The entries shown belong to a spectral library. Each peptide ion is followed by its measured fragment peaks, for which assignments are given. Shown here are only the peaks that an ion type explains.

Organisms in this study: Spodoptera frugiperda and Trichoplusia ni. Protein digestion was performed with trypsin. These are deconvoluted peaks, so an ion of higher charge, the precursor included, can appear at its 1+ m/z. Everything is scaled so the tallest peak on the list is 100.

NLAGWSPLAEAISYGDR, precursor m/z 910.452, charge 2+
159.09 6 imm. W
175.12 9 y1
200.14 17 a2
211.11 1 b2-NH3
228.13 19 b2
244.11 1 internal-GW
282.14 2 b3-NH3
299.17 11 b3
315.15 2 internal-AGW
347.17 2 y3
356.19 6 b4
402.18 2 internal-AGWS
411.23 1 internal-PLAE
482.26 1 internal-PLAEA
510.24 2 y4
542.27 2 b5
597.26 11 y5
611.30 1 b6-H2O
629.30 5 b6
710.35 2 y6
781.39 13 y7
981.46 15 y9
1094.56 6 y10
1191.60 100 y11
1261.61 1 y12-NH3
1278.63 65 y12
1464.73 6 y13
1521.73 40 y14
1592.79 17 y15
How sure: 0.99

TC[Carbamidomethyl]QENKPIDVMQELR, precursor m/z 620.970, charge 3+
175.12 7 y1
183.15 5 internal-PI-CO
211.14 5 internal-PI
229.12 5 internal-ID
234.09 8 a2
262.09 14 b2
288.20 6 y2
326.17 5 internal-PID
545.31 20 y4
676.34 31 y5
775.41 23 y6
791.90 40 y13-NH3++
800.41 8 y13++
890.45 24 y7
1003.51 6 y8
1100.58 100 y9
How sure: 0.99